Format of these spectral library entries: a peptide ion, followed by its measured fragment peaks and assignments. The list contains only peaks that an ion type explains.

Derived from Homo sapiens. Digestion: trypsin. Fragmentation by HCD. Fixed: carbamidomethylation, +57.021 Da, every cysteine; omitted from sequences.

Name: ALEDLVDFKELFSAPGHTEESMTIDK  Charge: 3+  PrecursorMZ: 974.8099
262.139  37 y2;
358.160  25 internal LED;
401.202  22 a4;
429.193  49 b4;
476.272  35 y4;
514.288  20 a5;
542.283  31 b5;
595.769  21 y10(2+);
641.342  19 b6;
663.802  27 y12-18(2+);
672.806  85 y12(2+);
903.449  21 b8;
952.429  23 y8;
1053.474  42 y9;
1084.022  27 y19(2+);
1141.525  38 y20(2+);
1247.588  33 y22(2+);
1296.601  26 y23-17(2+);
1344.611  100 y12;
1369.644  22 y24(2+);
1502.670  25 y14
Posterior probability: 0.98

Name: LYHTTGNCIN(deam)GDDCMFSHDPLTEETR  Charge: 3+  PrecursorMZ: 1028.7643
239.114  7 internal HT;
276.167  18 y2;
396.203  8 b3-18;
405.210  7 y3;
414.212  31 b3;
515.259  8 b4;
616.309  4 b5;
635.296  7 y5;
811.843  7 y13(2+);
845.432  100 y7;
936.717  24 y24(3+);
947.388  7 b8;
955.387  19 y16(2+);
960.466  20 y8;
1012.901  19 y17(2+);
1022.759  9 precursor-18(3+);
1023.095  21 precursor-17(3+);
1060.476  12 b9;
1097.524  11 y9;
1175.508  4 b10;
1184.545  17 y10;
1234.985  8 y21(2+);
1285.504  8 y22(2+);
1331.620  9 y11;
1336.036  15 y23(2+)
Posterior probability: 0.99

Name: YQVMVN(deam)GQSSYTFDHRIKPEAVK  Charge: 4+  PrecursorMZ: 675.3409
101.072  7 imm. Q;
104.053  5 imm. M;
110.072  9 imm. H;
120.081  8 imm. F;
129.103  24 y1-18;
130.087  9 y1-17;
136.076  100 imm. Y;
147.113  14 y1;
173.056  5 internal N(deam)G;
203.122  42 internal VM-28;
227.102  3 internal PE;
231.117  28 internal VM;
246.182  4 y2;
275.103  15 b2-17;
292.130  63 b2;
298.140  3 internal PEA;
301.114  7 internal N(deam)GQ;
317.218  5 y3;
391.198  22 b3;
522.238  7 b4;
539.331  30 y9(2+);
543.315  13 y5;
593.312  4 y15(3+);
621.305  4 b5;
670.384  5 y11(2+);
693.349  6 y18(3+);
720.903  15 y12(2+);
726.370  12 y19(3+);
802.435  17 y13(2+);
845.951  17 y14(2+);
880.464  4 y15-18(2+);
880.961  5 y15-17(2+);
889.467  24 y15(2+);
944.989  3 y16-17(2+);
982.009  9 y17(2+);
1030.520  7 y18-18(2+);
1039.521  26 y18(2+);
1077.656  7 y9;
1080.534  4 y19-17(2+);
1089.053  9 y19(2+)
Posterior probability: 0.99